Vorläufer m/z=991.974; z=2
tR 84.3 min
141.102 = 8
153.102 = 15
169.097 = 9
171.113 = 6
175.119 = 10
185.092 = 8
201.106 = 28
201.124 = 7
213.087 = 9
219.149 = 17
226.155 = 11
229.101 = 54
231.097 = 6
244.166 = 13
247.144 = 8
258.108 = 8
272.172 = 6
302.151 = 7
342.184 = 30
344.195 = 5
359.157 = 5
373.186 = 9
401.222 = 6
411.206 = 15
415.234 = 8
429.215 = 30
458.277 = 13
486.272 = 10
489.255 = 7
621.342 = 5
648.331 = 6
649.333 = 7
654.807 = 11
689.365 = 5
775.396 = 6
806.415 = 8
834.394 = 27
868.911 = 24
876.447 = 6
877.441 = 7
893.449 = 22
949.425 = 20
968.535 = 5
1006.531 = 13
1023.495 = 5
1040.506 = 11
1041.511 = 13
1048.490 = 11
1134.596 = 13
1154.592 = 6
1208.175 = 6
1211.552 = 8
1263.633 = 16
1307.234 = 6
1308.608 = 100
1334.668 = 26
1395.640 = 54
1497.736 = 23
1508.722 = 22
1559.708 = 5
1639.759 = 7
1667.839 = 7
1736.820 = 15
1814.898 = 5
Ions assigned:
y1: 175.119
y6: 648.331
y8: 834.394
y9: 949.425
y10: 1048.490
y11: 1211.552
y12: 1308.608
y12^2: 654.807
y13: 1395.640
y14: 1508.722
y15: 1639.759
y16: 1736.820
y16^2: 868.911
b2: 247.144
b3: 344.195
a2: 219.149
internal-PML: 342.184
internal-PMLS: 429.215
Sequences that fit: {"FVPMLSPYVDGELSSGER": "fairly confident"}
Explained intensity: 45% | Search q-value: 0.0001 | Source protein: Putative zinc-finger domain-containing protein (MXAN_6758, Q1CXJ8) | Residues: 13-30 | Species: Myxococcus xanthus | Order not shown by the fragments: F1-V2, G11-E12, L13-E17
Apparently also in the isolation window: APFGLYAEQLSGSAFTAPR, charge 2, m/z 992.01; its peaks: b2 169.097, y2 272.172, b4 373.186, b5 486.272, b6 649.333, y8 806.415, y9 893.449, y10 1006.531, y11 1134.596, y12 1263.633, y13 1334.668, y14 1497.736, y16 1667.839, y17 1814.898

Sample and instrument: Sample species: Myxococcus xanthus DK 1622. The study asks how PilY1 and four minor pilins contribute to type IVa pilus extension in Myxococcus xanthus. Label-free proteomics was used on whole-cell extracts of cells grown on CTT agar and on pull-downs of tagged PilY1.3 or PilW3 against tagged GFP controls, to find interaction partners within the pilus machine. Cells lysed in 2% SLS at 95 °C, reduced (TCEP), alkylated (iodoacetamide), acetone precipitated, trypsin digested, C18 desalted; nanoLC C18 120 min gradient on Q Exactive Plus, data-dependent MS/MS, label-free quantification (iBAQ). The sample: strain: DK1622 derivative. The proteins underwent trypsin digestion.